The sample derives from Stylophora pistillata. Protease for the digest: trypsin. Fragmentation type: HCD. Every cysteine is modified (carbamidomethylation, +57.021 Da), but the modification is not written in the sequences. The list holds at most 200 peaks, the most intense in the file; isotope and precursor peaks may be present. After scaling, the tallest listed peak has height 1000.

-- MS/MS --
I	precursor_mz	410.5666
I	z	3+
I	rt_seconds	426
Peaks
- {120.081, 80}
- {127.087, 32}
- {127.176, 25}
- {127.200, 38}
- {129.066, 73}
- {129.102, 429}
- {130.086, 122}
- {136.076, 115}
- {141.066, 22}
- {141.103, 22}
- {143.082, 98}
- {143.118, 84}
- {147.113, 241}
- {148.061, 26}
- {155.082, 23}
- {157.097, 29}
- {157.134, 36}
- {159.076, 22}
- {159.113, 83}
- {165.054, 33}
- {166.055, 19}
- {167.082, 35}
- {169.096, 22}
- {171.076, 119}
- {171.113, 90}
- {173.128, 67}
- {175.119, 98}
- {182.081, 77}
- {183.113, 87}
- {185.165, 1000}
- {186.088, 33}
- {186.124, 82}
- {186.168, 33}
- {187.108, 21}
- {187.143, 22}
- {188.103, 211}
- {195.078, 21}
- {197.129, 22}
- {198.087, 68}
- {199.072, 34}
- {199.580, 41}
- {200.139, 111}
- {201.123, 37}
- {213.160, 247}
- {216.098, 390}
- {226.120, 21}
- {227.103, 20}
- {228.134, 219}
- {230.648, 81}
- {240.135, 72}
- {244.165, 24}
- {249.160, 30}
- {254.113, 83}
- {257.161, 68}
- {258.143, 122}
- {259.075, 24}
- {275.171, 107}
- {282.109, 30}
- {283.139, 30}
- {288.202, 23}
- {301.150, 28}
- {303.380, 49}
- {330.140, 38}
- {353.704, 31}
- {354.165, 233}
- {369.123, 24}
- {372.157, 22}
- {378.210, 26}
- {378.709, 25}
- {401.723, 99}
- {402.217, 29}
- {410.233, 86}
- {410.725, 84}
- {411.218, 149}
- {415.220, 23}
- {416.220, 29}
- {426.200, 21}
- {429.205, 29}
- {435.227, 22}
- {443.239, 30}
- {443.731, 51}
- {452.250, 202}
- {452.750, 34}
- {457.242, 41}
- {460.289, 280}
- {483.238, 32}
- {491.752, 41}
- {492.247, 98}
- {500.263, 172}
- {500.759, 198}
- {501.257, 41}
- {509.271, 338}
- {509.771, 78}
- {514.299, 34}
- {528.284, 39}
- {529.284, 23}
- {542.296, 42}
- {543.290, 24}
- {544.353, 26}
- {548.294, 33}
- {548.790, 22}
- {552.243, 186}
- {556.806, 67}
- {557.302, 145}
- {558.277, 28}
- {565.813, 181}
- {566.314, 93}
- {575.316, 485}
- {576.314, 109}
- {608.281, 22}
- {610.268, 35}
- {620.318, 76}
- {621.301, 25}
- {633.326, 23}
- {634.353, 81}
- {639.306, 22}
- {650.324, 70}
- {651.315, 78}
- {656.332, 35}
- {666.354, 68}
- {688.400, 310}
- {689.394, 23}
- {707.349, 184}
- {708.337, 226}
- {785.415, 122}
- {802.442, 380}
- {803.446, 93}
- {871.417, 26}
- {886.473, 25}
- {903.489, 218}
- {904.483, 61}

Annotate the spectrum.
mz,ion
147.113,y1 +K
275.171,y2 +Q
460.289,y4 +GK
230.648,y4++
575.316,y5 +D
688.400,y6 +I
802.442,y7 +N
401.723,y7++
903.489,y8 +T
452.250,y8++
509.271,y9++ +N
565.813,y10++ +L
213.160,b2 +VL
542.296,b5 +NTN
129.102,y1-H2O
130.086,y1-NH3
257.161,y2-H2O
258.143,y2-NH3
557.302,y5-H2O
785.415,y7-NH3
443.239,y8-H2O++
443.731,y8-NH3++
500.263,y9-H2O++
500.759,y9-NH3++
556.806,y10-H2O++
185.165,a2
514.299,a5
186.124,internal GK
188.103,internal NT-CO
198.087,internal NT-H2O
200.139,internal LN-CO
216.098,internal NT
228.134,internal LN
301.150,internal DGK
330.140,internal NTN
186.168,a2 iso1
452.750,y8++ iso1
501.257,y9-NH3++ iso1
509.771,y9++ iso1
566.314,y10++ iso1
576.314,y5 iso1
803.446,y7 iso1

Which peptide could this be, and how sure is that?
VLNTNIDGKQK
Assignment confidence: very high

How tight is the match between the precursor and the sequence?
m/z calculated: 410.5665. Resulting error: +0.3 ppm.